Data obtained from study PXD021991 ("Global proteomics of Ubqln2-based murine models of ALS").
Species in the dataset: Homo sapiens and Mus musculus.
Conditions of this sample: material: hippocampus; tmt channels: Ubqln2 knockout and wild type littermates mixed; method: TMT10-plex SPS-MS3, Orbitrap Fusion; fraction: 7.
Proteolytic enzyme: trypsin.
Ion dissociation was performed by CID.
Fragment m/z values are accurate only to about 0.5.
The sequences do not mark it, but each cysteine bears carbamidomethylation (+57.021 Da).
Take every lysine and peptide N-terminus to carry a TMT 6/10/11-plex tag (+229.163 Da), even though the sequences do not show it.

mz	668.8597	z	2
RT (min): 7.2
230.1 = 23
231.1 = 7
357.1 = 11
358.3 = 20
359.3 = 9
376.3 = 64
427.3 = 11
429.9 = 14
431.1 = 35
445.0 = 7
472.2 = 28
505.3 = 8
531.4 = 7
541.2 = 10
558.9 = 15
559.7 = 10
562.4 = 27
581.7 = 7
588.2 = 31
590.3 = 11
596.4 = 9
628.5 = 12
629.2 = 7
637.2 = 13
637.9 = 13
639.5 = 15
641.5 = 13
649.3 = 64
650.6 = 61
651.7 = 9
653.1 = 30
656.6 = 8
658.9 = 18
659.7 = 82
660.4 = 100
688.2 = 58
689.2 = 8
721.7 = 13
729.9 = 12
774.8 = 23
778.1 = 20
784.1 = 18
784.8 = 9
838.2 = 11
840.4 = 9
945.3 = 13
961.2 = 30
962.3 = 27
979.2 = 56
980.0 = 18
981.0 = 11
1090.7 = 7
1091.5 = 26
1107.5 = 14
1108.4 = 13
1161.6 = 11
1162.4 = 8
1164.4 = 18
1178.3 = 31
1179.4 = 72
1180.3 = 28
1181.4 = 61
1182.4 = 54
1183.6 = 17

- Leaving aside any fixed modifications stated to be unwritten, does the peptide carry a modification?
  Nope.

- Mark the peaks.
  358.3	b(1) or y(1)-18
376.3	y(1)
472.2	b(2)
505.3	y(2)
531.4	a(3)
541.2	b(3)-18
562.4	y(3)
649.3	y(4)
659.7	precursor-18^2
688.2	b(4)
689.2	b(4) 13C
778.1	y(5)
961.2	b(7)
979.2	y(7)

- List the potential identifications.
  QNSESGEK
Confidence: 0.99

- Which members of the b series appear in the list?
  b2, b4 and b7.

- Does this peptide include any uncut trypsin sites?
  Missed cleavages: none.